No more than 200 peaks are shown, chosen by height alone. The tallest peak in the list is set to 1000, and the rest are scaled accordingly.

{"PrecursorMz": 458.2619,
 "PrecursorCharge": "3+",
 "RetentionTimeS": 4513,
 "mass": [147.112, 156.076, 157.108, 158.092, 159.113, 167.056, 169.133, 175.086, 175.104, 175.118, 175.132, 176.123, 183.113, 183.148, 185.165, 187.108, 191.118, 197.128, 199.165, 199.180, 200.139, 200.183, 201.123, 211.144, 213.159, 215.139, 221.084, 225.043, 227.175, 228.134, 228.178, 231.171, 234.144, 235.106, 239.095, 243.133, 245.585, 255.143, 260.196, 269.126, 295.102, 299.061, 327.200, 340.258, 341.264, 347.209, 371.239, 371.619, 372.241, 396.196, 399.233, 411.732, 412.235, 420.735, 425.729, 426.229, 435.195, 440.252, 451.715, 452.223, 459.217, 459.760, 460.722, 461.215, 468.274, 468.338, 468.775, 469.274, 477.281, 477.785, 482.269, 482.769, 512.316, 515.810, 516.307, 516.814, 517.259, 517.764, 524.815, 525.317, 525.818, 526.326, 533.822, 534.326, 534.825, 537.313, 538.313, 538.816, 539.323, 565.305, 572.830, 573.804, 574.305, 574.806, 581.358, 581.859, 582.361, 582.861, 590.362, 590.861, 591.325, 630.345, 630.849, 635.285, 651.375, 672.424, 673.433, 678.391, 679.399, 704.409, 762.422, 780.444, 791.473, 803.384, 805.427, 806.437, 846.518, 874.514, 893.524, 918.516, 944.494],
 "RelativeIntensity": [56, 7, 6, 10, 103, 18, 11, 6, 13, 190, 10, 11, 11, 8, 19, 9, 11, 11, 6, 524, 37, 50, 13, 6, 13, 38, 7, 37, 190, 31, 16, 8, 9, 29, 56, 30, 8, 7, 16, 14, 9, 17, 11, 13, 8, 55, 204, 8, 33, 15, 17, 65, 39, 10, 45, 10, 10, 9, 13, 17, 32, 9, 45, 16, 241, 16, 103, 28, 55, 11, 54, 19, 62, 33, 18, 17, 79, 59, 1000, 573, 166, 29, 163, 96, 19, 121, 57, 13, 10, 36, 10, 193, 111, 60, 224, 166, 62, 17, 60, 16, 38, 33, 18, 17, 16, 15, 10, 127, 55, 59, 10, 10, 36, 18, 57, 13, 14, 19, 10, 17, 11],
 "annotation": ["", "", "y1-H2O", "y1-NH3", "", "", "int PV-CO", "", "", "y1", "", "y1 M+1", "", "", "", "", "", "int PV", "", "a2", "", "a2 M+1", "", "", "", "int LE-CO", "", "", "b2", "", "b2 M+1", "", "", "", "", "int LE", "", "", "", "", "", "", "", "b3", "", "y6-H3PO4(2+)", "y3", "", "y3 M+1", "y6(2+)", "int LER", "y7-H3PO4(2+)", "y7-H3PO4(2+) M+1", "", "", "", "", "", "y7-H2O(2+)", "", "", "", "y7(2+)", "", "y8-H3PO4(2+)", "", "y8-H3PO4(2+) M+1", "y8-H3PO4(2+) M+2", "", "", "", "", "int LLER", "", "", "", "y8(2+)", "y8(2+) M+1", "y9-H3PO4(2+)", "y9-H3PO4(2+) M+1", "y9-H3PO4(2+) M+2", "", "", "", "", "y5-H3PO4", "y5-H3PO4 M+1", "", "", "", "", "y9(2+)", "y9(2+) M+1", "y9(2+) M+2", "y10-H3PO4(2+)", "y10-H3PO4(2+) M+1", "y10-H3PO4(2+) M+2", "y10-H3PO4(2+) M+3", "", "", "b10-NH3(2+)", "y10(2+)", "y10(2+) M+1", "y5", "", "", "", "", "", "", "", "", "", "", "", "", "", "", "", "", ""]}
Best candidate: LLLLERPS(+79.97)PVR (secure)
Formula: C59H106N17O18P | Calculated monoisotopic mass: 1371.7639 Da | Precursor error: -0.0 ppm | Intensity explained: 72% | Cleavages seen: 8 of 10 | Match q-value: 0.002 | Source protein: RNA-binding protein 15 (Rbm15, M0R3Z8) | Position in protein: 694-704 | Observed mass: 1371.764 Da

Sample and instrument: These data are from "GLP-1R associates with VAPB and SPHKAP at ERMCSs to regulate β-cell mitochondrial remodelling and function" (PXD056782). The sample is from Rattus norvegicus. Digested with trypsin. Spectra were recorded on Q Exactive using HCD fragmentation.